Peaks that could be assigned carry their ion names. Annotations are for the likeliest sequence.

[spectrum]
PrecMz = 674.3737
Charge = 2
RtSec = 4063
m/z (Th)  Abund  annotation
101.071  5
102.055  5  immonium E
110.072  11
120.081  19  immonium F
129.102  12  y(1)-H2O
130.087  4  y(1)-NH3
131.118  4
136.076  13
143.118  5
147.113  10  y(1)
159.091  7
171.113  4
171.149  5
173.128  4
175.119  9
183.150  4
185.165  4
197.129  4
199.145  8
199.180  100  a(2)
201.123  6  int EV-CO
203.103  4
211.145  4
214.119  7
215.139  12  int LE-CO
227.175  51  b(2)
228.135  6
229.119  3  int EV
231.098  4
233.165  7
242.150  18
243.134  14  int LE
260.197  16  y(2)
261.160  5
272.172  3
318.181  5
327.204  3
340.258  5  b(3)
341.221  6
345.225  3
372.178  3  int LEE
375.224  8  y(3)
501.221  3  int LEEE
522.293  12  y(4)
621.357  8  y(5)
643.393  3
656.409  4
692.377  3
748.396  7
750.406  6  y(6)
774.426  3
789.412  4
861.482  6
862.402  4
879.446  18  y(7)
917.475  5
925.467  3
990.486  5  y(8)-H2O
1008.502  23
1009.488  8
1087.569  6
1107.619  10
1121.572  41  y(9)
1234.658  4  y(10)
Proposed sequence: LILEEEVFDLK - 0.99
Error: -0.4 ppm; Matched intensity: 59%; Backbone bonds with an ion: 10 of 10; Protein match: Mitotic spindle assembly checkpoint protein MAD1 (PSYICH_LOCUS10147, A0A9P0D0F3); Protein positions: 301-311; Measured neutral mass: 1346.733 Da; Order not fixed by the main ion series: none
Apparently also in the isolation window: IQVFIAEYLPR/2 at m/z 674.89, with y(1) 175.12, b(2) 242.15, y(2) 272.17, b(3) 341.22, y(6) 748.40, y(7) 861.48, y(9) 1107.62

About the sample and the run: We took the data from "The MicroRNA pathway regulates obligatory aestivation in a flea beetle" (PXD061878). The sample is from Psylliodes chrysocephalus. Conditions of this sample: material: whole body, adult females (pool of 4). The digesting enzyme was trypsin. MS instrument: Q Exactive | fragmentation: HCD.